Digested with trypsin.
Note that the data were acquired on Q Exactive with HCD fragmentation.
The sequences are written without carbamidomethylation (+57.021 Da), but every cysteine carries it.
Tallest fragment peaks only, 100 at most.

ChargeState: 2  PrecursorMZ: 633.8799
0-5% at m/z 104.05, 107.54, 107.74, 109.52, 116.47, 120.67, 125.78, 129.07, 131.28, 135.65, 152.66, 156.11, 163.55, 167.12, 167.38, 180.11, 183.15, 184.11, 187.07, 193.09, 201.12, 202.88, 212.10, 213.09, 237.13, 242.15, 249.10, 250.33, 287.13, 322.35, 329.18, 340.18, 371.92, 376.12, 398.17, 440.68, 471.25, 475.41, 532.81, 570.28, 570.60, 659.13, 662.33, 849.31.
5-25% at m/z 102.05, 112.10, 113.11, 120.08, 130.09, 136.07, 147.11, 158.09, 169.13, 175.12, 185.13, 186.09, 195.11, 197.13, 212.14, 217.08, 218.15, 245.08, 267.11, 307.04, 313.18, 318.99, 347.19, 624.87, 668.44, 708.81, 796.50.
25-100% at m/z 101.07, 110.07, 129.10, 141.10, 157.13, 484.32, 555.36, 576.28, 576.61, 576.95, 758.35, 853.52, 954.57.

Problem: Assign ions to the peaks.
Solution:
101.07 → Q immonium
157.13 → a2
158.09 → y1-17
167.12 → b2-18
175.12 → y1
185.13 → b2
287.13 → int(QTG)
313.18 → b3
471.25 → b5
484.32 → y4
532.81 → y10-18^2
555.36 → y5
624.87 → precursor-18^2
668.44 → y6
796.50 → y7
853.52 → y8
954.57 → y9

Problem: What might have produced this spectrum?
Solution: ALQTGQLAPVLR
Reliability: 0.99

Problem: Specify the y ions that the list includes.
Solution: y1, y4, y5, y6, y7, y8 and y9.

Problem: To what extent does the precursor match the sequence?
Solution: Calculation gives m/z 633.8801, hence an error of -0.3 ppm.

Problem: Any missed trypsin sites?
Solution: No missed cleavages.

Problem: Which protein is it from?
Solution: Proteasomal ubiquitin receptor ADRM1 homolog (Bma-rpn-13, A0A4E9F6B4), residues 328 to 339; it is shared, with other genes numbering 1.